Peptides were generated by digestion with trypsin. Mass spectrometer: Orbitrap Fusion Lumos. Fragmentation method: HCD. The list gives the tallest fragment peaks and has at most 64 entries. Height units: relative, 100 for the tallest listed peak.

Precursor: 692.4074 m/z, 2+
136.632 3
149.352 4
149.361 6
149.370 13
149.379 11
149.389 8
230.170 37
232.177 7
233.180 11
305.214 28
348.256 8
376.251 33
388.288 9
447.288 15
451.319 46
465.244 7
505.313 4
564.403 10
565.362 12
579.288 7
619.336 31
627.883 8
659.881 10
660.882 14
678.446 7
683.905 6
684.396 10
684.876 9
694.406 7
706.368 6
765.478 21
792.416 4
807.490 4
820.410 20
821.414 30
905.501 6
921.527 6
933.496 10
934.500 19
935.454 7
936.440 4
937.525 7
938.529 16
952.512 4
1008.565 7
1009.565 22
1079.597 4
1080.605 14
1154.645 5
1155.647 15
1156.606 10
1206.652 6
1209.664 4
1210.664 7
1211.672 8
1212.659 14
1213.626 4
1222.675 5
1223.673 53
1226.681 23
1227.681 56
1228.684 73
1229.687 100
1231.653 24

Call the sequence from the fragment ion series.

With a charge of 2+, the precursor at m/z 692.4074 amounts to 1382.800 Da as a neutral molecule.

y ladder from the C-terminus, baseline water + proton = 19.018:
y1 451.319: +432.301 = K(+304.21)
y2 564.403: +113.084 = L/I
y3 678.446: +114.043 = N
y4 765.478: +87.032 = S
y6 937.525: +172.047 = maybe D + G; order not shown
y7 1008.565: +71.040 = A
From the last y ion to the intact peptide (MH+): 375.24 = A with the terminal +304.21

b series (read from the N-terminus; start 1.007, a proton):
b1 376.251: +375.244 = A with the terminal +304.21
b2 447.288: +71.037 = A
b4 619.336: +172.048 = maybe D + G; order not shown
b5 706.368: +87.032 = S
b6 820.410: +114.042 = N
b7 933.496: +113.086 = L/I
Subtracting water and the last b ion from MH+: 432.30 = K(+304.21)

Partial sequence: (tmtpro)-AA(172.048 Da)SNLK(tmtpro). L is written for L/I.

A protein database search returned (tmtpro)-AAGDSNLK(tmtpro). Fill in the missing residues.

172.048 Da is GD, whose residues add up to 172.048.
Its calculated mass is 1382.801 Da, and the precursor gives 1382.800.

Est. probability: 99%
Fragment ions:
whole tag: 305.21
a1: 348.26
b1: 376.25
b2: 447.29
y1: 451.32
y2: 564.40
b4: 619.34
y3: 678.45
b5: 706.37
y4: 765.48
a6: 792.42
b6: 820.41
a7: 905.50
b7: 933.50
y6: 937.53
y7: 1008.57